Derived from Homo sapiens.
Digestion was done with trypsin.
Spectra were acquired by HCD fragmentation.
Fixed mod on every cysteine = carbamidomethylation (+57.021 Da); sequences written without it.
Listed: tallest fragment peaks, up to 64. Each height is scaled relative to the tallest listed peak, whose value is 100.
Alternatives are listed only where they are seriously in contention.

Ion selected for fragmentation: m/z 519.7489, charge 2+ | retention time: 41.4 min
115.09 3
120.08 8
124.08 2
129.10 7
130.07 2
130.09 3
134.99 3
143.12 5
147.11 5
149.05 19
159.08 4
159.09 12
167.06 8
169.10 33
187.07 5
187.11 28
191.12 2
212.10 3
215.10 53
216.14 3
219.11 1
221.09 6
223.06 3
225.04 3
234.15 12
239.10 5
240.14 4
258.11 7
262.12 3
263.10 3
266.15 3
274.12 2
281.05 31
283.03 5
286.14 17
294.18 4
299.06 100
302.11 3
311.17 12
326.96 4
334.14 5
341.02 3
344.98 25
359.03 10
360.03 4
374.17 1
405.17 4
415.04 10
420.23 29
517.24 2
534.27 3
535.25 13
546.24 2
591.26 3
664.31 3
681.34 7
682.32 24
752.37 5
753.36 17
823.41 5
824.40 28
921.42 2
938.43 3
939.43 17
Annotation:
| m/z | ion |
|---|---|
| 147.11 | y1 +K |
| 234.15 | y2 +S |
| 420.23 | y3 +W |
| 535.25 | y4 +N[+0.9840] |
| 682.32 | y5 +F |
| 753.36 | y6 +A |
| 824.40 | y7 +A |
| 939.43 | y8 +D |
| 215.10 | b2 +VD |
| 286.14 | b3 +A |
| 129.10 | y1-H2O |
| 130.09 | y1-NH3 |
| 216.14 | y2-H2O |
| 517.24 | y4-H2O |
| 664.31 | y5-H2O |
| 921.42 | y8-H2O |
| 187.11 | a2 |
| 159.08 | int. DA-CO |
| 187.07 | int. DA |
| 191.12 | int. AF-CO |
| 219.11 | int. AF |
| 258.11 | int. DAA |
| 263.10 | int. FN[+0.9840] |
| 274.12 | int. WS |
| 302.11 | int. N[+0.9840]W |
| 334.14 | int. AFN[+0.9840] |
| 120.08 | imm(F) |
| 159.09 | imm(W) |
Top candidate: VDAAFN[+0.9840]WSK, very strong
Molecular formula: C48H67N11O15; Share of listed intensity explained: 48%; Protein: 72 kDa type IV collagenase (MMP2, P08253); Taxon: Homo sapiens; Neutral mass: 1037.483 Da; Order not fixed by the main ion series: none